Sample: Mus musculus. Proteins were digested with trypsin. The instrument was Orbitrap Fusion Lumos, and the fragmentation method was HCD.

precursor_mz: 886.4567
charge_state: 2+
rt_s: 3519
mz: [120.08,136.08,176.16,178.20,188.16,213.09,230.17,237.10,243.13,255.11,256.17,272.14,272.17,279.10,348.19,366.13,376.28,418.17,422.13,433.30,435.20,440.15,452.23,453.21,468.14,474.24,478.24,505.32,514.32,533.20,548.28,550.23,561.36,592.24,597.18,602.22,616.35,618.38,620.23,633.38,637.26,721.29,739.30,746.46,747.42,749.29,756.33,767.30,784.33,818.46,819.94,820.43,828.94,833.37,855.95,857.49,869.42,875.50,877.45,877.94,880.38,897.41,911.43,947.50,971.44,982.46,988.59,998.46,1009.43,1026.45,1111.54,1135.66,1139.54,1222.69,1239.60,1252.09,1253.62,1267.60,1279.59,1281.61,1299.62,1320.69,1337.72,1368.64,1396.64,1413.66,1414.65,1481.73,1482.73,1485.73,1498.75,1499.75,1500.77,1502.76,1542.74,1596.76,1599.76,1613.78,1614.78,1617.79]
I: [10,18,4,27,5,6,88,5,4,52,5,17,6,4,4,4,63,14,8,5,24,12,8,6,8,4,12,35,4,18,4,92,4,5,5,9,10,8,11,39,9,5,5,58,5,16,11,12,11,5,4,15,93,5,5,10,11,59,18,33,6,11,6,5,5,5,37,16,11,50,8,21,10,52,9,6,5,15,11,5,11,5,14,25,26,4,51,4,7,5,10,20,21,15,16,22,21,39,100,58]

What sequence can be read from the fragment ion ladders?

Precursor record: m/z 886.4567 | charge 2+ | neutral mass 1770.899 Da.

y series (read from the C-terminus; start 19.018, water plus a proton):
y1 376.28: +357.26 = K(+229.16)
y2 505.32: +129.04 = E
y3 633.38: +128.06 = Q
y4 746.46: +113.08 = L/I
y5 875.50: +129.04 = E
y6 988.59: +113.09 = L/I
y7 1135.66: +147.07 = F
y8 1222.69: +87.03 = S
y9 1337.72: +115.03 = D
y10 1500.77: +163.05 = Y
Subtract the last y ion from the whole peptide (MH+): 271.14 = maybe D + R; order not shown

From the N-terminus, the b series, with one proton (1.007) as its origin:
b2 272.14: +271.13 = maybe D + R; order not shown
b3 435.20: +163.06 = Y
b4 550.23: +115.03 = D
b5 637.26: +87.03 = S
b6 784.33: +147.07 = F
b7 897.41: +113.08 = L/I
b8 1026.45: +129.04 = E
b9 1139.54: +113.09 = L/I
b10 1267.60: +128.06 = Q
b11 1396.64: +129.04 = E
Beyond the last b ion, up to the whole peptide (MH+, less water): 357.26 = K(+229.16)

These steps get as far as <271.13>YDSFLELQEK(+229.16), leaving the gaps open. Read L as L or I.

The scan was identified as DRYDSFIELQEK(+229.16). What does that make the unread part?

271.13: DR, 271.128 by calculation
Its calculated mass is 1770.899 Da, and the precursor gives 1770.899.

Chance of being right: 0.99
Interpreted peaks:
828.94 y11++
550.23 b4
230.17 intact tag
376.28 y1
875.50 y5
746.46 y4
255.11 b2-NH3
1222.69 y8
1026.45 b8
633.38 y3
988.59 y6
505.32 y2
877.94 parent-NH3++
1396.64 b11
1368.64 a11
435.20 b3
1135.66 y7
1500.77 y10
533.20 b4-NH3
136.08 Y immonium
877.45 parent-H2O++
272.14 b2
998.46 a8
1267.60 b10
820.43 y11-NH3++
418.17 b3-NH3
1337.72 y9
767.30 b6-NH3
869.42 a7
897.41 b7
1009.43 b8-NH3
784.33 b6
756.33 a6
620.23 b5-NH3
616.35 y3-NH3
857.49 y5-H2O
1139.54 b9
120.08 F immonium
1239.60 a10
637.26 b5
1111.54 a9
880.38 b7-NH3
1320.69 y9-NH3
819.94 y11-H2O++
366.13 internal YDS
279.10 internal YD
243.13 internal IE
348.19 internal SFI